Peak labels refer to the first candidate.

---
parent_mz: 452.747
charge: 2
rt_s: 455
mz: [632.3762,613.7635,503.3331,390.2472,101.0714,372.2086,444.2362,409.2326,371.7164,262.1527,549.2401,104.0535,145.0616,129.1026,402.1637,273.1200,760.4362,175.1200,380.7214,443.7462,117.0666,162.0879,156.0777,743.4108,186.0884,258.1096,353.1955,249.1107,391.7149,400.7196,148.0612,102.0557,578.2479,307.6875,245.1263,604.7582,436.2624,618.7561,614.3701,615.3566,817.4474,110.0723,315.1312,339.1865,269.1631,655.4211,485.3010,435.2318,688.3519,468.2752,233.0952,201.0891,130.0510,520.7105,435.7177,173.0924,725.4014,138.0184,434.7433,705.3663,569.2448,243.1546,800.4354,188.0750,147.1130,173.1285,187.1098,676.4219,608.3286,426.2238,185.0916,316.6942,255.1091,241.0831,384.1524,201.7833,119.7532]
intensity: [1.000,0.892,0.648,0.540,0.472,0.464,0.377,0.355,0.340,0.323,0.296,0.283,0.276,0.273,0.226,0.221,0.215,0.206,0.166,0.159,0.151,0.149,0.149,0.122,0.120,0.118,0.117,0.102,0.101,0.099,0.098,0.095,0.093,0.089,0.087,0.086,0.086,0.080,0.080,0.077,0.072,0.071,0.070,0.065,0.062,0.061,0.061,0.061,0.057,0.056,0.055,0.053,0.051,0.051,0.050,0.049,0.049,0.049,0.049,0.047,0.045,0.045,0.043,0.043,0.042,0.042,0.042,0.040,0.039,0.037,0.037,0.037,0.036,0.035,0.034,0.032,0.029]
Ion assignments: 175.1200: y1 | 262.1527: y2 | 390.2472: y3 | 503.3331: y4 | 632.3762: y5 | 316.6942: y5 2+ | 760.4362: y6 | 380.7214: y6 2+ | 409.2326: y7 2+ | 145.0616: b2 | 273.1200: b3 | 402.1637: b4 | 614.3701: y5-H2O | 307.6875: y5-H2O 2+ | 743.4108: y6-NH3 | 371.7164: y6-H2O 2+ | 372.2086: y6-NH3 2+ | 800.4354: y7-NH3 | 400.7196: y7-NH3 2+ | 255.1091: b3-H2O | 384.1524: b4-H2O | 117.0666: a2 | 245.1263: a3 | 443.7462: p-H2O 2+ | 444.2362: p-NH3 2+ | 186.0884: internal GQ | 258.1096: internal QE | 315.1312: internal GQE | 101.0714: imm Q | 102.0557: imm E
Call: SGQEIKSR - almost certain, 99%
Modifications: none | Elemental formula: C36H65N13O14 | Intensity explained: 62% | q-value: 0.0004 | Termini: one end was not made by the enzyme

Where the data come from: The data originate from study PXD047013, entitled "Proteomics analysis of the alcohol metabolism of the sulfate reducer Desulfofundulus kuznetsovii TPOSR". Species of origin: Desulfofundulus sp. TPOSR. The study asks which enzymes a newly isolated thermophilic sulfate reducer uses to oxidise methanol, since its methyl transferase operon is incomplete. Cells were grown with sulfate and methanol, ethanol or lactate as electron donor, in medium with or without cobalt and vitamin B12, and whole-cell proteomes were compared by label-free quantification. Experimental condition: strain: TPOSR (DSM 110707); genome: GCF_011393055.1; material: cells; time: mid-exponential phase. Cleaved with trypsin. Acquisition details: instrument Orbitrap Exploris 480, fragmentation HCD.